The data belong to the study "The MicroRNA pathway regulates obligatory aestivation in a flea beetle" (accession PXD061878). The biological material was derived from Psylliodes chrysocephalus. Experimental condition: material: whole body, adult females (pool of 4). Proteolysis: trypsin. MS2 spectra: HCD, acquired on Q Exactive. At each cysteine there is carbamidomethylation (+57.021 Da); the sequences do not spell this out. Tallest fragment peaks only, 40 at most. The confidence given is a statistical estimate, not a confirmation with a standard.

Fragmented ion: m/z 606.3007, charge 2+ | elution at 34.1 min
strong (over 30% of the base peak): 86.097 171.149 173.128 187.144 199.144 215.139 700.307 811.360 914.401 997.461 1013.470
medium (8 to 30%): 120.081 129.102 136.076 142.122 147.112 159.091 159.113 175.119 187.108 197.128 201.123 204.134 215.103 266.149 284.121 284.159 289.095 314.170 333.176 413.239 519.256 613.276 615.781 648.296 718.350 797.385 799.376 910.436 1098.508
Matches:
* ITSVYEWEGK | 99%
Mods: none
Calculated monoisotopic mass: 1210.5870 Da
Bonds covered: 9 of 9
From protein: Protein CutA homolog (PSYICH_LOCUS12993, A0A9P0D8D5)
Marked peaks: 86.097 immonium L/I, 187.144 a2, 997.461 y8, 215.139 b2, 811.360 y6, 129.102 y1-H2O, 136.076 immonium Y, 284.159 b3-H2O, 519.256 y4, 1098.508 y9, 204.134 y2, 648.296 y5, 197.128 b2-H2O, 187.108 y2-NH3, 910.436 y7, 147.112 y1, 333.176 y3, 159.091 immonium W